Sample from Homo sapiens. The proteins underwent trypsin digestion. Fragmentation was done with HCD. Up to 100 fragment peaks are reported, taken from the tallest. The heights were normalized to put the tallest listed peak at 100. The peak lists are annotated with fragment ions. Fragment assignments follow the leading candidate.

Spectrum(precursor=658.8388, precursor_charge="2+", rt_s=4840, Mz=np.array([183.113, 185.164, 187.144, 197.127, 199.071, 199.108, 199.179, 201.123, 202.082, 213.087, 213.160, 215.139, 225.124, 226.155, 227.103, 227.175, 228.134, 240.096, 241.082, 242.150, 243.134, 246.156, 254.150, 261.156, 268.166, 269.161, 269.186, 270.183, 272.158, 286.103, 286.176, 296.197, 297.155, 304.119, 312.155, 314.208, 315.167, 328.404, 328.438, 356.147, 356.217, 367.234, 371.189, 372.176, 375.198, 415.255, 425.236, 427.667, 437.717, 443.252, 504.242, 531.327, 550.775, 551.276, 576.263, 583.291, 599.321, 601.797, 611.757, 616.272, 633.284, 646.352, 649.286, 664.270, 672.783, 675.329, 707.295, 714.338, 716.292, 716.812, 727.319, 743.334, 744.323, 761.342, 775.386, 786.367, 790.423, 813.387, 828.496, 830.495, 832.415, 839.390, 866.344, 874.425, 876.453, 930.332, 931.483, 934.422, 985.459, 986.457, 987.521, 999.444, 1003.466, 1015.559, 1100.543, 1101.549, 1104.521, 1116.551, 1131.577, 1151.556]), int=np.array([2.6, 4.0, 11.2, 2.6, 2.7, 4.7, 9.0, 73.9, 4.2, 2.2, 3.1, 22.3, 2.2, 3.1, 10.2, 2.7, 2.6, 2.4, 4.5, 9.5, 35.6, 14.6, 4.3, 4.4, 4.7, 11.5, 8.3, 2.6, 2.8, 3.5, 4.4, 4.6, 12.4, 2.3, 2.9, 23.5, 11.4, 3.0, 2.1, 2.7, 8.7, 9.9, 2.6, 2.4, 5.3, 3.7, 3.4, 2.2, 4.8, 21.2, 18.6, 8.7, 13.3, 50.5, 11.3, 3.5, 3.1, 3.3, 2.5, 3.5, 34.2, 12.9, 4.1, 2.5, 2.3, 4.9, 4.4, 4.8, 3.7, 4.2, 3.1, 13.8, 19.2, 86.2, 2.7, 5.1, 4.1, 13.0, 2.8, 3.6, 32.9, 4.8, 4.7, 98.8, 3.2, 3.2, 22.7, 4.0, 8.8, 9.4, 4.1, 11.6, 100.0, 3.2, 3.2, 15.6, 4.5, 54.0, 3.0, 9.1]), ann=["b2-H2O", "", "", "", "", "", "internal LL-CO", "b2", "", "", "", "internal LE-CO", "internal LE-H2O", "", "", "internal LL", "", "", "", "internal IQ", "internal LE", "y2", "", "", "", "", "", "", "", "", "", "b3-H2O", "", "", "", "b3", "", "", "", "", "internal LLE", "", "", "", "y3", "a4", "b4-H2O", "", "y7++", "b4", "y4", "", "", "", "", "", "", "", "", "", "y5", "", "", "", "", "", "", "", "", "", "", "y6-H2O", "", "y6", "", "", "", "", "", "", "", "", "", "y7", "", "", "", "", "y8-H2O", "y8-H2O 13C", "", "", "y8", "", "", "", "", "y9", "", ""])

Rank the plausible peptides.
SLLEIQQ[+0.9840]EEAR (prob. 99%)

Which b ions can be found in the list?
b2, b3 and b4.

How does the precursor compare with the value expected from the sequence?
Compared with the calculated m/z (658.8383), the error amounts to +0.8 ppm.

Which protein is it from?
GRB10-interacting GYF protein 2 (GIGYF2, Q6Y7W6), residues 1001 to 1011.

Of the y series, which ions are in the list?
y2, y3, y4, y5, y6, y7, y8 and y9.